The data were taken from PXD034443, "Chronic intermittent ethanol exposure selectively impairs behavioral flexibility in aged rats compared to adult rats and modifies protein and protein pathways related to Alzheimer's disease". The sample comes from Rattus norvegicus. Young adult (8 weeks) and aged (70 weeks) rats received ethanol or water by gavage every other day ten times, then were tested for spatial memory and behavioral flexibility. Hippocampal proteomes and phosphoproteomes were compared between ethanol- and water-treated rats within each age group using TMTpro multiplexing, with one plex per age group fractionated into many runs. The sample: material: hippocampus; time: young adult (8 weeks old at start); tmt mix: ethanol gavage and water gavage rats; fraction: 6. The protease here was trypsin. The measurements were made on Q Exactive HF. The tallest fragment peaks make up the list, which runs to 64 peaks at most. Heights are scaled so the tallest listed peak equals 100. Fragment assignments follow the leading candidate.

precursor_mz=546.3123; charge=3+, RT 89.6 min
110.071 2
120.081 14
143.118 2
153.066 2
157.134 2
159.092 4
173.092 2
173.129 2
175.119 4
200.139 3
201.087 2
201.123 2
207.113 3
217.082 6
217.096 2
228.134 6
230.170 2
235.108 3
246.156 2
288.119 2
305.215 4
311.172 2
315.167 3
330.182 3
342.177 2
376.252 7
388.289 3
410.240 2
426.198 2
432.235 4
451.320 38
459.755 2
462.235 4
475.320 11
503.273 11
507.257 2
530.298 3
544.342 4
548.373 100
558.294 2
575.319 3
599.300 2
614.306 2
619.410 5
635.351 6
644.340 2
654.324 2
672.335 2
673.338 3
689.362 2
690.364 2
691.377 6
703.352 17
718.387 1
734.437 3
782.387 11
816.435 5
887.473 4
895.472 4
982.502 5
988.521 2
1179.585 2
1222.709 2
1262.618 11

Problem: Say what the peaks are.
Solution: 451.32 y1, 548.37 y2, 619.41 y3, 734.44 y4, 235.11 b2, 462.24 b4, 575.32 b5, 689.36 b7, 217.10 b2-H2O, 330.18 b3-H2O, 558.29 b5-NH3, 672.34 b7-NH3, 207.11 a2, 173.13 int(SL-CO), 200.14 int(LN-CO), 201.12 int(SL), 217.08 int(TD), 228.13 int(LN), 288.12 int(TDA), 315.17 int(SLN), 342.18 int(NLGG), 120.08 imm(F), 305.22 whole tag

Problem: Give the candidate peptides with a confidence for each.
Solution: FSLNLGGITDAPK[TMTpro] (prob. 99%)

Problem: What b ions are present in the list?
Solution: b2, b4, b5 and b7.

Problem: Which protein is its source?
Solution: Protein piccolo (Pclo, Q9JKS6), residues 856 to 868.

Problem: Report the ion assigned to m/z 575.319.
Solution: The ion b5 gives the peak at m/z 575.319; it corresponds to the first 5 residues (FSLNL), charge 1+.